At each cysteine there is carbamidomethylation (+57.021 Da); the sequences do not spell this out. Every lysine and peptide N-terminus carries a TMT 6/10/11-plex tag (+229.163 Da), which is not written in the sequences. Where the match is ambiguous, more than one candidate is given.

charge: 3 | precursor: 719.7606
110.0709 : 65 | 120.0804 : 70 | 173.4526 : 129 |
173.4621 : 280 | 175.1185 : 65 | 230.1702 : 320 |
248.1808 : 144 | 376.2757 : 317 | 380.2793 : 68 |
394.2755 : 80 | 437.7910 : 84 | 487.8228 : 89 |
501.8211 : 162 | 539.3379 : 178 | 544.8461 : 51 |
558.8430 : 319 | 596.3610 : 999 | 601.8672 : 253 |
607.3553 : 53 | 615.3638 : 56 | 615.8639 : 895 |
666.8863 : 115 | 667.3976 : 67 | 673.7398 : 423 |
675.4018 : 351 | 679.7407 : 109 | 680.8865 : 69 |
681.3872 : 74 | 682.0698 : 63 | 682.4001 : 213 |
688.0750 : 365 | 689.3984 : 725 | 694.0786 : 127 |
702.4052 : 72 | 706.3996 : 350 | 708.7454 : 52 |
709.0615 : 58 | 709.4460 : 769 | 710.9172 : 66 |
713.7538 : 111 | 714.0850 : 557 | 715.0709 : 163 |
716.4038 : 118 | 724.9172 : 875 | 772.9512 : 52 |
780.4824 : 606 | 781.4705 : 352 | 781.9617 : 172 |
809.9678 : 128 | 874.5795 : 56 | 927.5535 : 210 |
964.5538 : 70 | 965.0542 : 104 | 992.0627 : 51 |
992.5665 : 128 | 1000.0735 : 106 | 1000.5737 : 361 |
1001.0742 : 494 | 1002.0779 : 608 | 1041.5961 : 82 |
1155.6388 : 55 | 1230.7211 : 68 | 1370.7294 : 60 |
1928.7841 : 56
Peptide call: SKLSQNNFALGYK
Confidence: 99%
Mods: only the fixed ones
Formula: C90[13C]12H164N21[15N]3O26
Intensity explained: 56%
Bonds covered: 10 of 12
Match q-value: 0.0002
Protein's organism: Homo sapiens
Precursor neutral mass: 2156.260 Da
Ion assignments:
- 376.2757: y1+
- 539.3379: y2+
- 596.3610: y3+
- 709.4460: y4+
- 780.4824: y5+
- 927.5535: y6+
- 1041.5961: y7+
- 1155.6388: y8+
- 1370.7294: y10+
- 394.2755: b3++
- 874.5795: b4+
- 437.7910: b4++
- 501.8211: b5++
- 558.8430: b6++
- 1230.7211: b7+
- 615.8639: b7++
- 689.3984: b8++
- 724.9172: b9++
- 809.9678: b11++
- 607.3553: b7-NH3++
- 680.8865: b8-NH3++
- 716.4038: b9-NH3++
- 772.9512: b10-NH3++
- 713.7538: precursor-H2O+++
- 714.0850: precursor-NH3+++
- 120.0804: immonium F
- 230.1702: tag ion
- 681.3872: b8-NH3++ isotope

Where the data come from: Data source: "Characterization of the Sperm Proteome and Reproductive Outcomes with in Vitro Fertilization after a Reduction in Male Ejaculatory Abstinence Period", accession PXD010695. The sample was prepared from Homo sapiens. Sample conditions: material: sperm from semen; clinical group: normal. Enzyme: trypsin. MS/MS on Orbitrap Fusion, fragmentation by HCD.